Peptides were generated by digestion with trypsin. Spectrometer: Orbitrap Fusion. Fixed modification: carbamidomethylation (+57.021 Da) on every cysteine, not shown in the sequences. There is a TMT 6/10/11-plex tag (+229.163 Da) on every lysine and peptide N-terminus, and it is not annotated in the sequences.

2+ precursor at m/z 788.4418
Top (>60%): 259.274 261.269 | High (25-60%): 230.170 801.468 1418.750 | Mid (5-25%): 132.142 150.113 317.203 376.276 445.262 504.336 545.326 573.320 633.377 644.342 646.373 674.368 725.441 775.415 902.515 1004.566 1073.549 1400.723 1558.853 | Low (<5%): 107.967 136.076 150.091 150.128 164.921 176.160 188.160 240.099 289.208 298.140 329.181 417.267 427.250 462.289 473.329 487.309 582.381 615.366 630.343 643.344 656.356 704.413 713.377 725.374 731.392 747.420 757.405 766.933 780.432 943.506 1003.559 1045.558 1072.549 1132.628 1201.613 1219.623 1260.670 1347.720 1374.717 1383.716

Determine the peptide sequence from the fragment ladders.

The neutral mass of the precursor (m/z 788.4418, 2+) is 1574.869 Da.

y ladder (C-terminus first), start = water + proton (19.018):
y1 376.276: +357.258 = K(+229.16)
y2 504.336: +128.060 = Q
y3 633.377: +129.041 = E
y4 704.413: +71.036 = A
y5 801.468: +97.055 = P
y6 902.515: +101.047 = T
y7 1003.559: +101.044 = T
From the final y ion to the full peptide (MH+): 572.32 = an unresolved gap

The b series goes from the N-terminus, and its starting value is a proton (1.007):
b1 317.203: +316.196 = S with the terminal +229.16
b2 445.262: +128.059 = Q
b3 573.320: +128.058 = Q
b4 674.368: +101.048 = T
b5 775.415: +101.047 = T
b7 943.506: +168.091 = possibly A + P (order not shown)
b8 1072.549: +129.043 = E
Last b -> MH+ - H2O (whole peptide): 485.32 = possibly K(+229.16) + Q (order not shown)

Assigned peptide SQQTTPAEQK, theoretical mass 1574.867 Da.

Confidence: 0.99
Fragment annotation: 376.276 is y1, 504.336 is y2, 633.377 is y3, 704.413 is y4, 801.468 is y5, 902.515 is y6, 1003.559 is y7, 630.343 is y9 2+, 317.203 is b1, 445.262 is b2, 573.320 is b3, 674.368 is b4, 775.415 is b5, 943.506 is b7, 1072.549 is b8, 487.309 is y2-NH3, 615.366 is y3-H2O, 427.250 is b2-H2O, 656.356 is b4-H2O, 757.405 is b5-H2O, 289.208 is a1, 417.267 is a2, 545.326 is a3, 646.373 is a4, 747.420 is a5, 298.140 is int(PAE), 230.170 is tag ion